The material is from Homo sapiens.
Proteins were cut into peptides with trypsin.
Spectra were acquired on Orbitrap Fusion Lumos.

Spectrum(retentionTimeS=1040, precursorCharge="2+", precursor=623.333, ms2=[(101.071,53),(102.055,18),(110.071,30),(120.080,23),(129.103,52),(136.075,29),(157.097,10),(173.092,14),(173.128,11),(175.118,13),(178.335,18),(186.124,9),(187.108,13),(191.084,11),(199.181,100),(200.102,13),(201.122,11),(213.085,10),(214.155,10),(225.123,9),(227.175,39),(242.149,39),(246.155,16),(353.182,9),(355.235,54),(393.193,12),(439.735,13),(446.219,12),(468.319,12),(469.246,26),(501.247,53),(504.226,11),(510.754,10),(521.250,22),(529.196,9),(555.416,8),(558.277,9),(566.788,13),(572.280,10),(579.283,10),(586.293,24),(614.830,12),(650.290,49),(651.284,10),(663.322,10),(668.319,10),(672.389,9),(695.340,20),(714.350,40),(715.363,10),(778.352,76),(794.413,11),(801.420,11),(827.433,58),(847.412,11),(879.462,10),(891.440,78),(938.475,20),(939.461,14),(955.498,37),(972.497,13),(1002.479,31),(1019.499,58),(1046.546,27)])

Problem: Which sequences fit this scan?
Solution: LLQLQEQM(+15.99)RA
Conf.: 99%

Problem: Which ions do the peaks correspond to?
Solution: 246.155 -> y2, 393.193 -> y3, 521.250 -> y4, 650.290 -> y5, 778.352 -> y6, 891.440 -> y7, 446.219 -> y7^2+, 1019.499 -> y8, 566.788 -> y9^2+, 227.175 -> b2, 355.235 -> b3, 468.319 -> b4, 504.226 -> y4-17, 586.293 -> y5-64, 714.350 -> y6-64, 827.433 -> y7-64, 955.498 -> y8-64, 1002.479 -> y8-17, 501.247 -> y8-18^2+, 558.277 -> y9-17^2+, 199.181 -> a2, 614.830 -> precursor-17^2+, 214.155 -> internal-LQ-28, 242.149 -> internal-LQ, 101.071 -> immonium Q, 102.055 -> immonium E